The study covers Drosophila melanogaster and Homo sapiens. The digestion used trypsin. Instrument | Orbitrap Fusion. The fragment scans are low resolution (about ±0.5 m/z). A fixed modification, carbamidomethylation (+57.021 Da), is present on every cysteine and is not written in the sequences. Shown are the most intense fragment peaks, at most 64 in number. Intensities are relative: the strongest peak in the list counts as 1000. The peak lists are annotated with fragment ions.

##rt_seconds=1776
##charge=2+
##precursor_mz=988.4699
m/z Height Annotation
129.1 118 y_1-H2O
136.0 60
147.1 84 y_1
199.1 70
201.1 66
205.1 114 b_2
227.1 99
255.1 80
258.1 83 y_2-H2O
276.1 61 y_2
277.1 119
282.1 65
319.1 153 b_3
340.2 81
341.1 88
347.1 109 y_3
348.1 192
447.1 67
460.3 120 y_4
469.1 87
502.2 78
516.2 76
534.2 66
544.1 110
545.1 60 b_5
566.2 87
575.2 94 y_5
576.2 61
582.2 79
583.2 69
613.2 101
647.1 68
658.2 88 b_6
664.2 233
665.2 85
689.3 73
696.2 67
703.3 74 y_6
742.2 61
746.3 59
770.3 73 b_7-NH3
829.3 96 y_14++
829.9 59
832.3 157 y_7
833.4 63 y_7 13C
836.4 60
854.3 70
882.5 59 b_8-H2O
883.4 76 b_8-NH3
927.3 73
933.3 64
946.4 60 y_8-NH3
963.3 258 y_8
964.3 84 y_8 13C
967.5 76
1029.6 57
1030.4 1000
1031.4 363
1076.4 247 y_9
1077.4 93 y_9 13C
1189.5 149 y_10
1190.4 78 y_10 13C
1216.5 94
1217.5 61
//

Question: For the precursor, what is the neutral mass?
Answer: Multiplying (m/z − 1.00728) by 2 gives a neutral mass of 1974.925 Da.

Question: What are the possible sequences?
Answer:
1) GM[+15.9949]NPELELLMEQDLAEK (99%)

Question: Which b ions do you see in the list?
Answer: b2, b3, b5 and b6.